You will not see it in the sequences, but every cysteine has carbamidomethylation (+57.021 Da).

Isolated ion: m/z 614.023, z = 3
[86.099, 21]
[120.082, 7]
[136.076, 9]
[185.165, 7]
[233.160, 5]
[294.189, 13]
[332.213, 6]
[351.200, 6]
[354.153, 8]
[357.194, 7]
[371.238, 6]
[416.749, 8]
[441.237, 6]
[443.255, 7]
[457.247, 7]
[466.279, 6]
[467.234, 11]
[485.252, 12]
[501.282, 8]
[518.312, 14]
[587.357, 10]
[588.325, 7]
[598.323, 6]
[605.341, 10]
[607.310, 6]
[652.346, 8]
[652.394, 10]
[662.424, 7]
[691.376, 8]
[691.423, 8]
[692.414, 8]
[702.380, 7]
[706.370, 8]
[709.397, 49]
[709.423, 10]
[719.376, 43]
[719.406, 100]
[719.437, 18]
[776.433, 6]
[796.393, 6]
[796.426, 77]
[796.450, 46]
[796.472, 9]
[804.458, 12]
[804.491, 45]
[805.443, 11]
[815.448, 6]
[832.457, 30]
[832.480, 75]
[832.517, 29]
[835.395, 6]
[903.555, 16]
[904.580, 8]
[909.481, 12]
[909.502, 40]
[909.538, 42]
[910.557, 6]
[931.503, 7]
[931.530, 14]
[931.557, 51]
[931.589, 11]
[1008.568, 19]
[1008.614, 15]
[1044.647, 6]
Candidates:
- RTLFSNIVLSGGSTLFK	secure, 99%
PTMs: none
Calculated monoisotopic mass: 1839.0254 Da
Share of listed intensity explained: 33%
Cleavages seen: 8 of 16
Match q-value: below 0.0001
Source protein: Alpha-centractin (ACTR1A, P61163)
Organism: Homo sapiens
Measured neutral mass: 1839.047 Da
Order not fixed by the main ion series: R1-L3, G11-K17
What each peak is: immonium L/I at 86.099, immonium F at 120.082, b3 at 371.238, b8(2+) at 466.279, b4-NH3 at 501.282, b4 at 518.312, b5-NH3 at 588.325, b5 at 605.341, y7-H2O at 691.376, y7 at 709.397, b6 at 719.376, y8 at 796.426, b7-NH3 at 815.448, b7 at 832.457, y9 at 909.502, b8 at 931.530, y10 at 1008.568

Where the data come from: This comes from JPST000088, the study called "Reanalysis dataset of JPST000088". Source organism: Homo sapiens. The protease here was trypsin. The instrument in this experiment was TripleTOF 5600.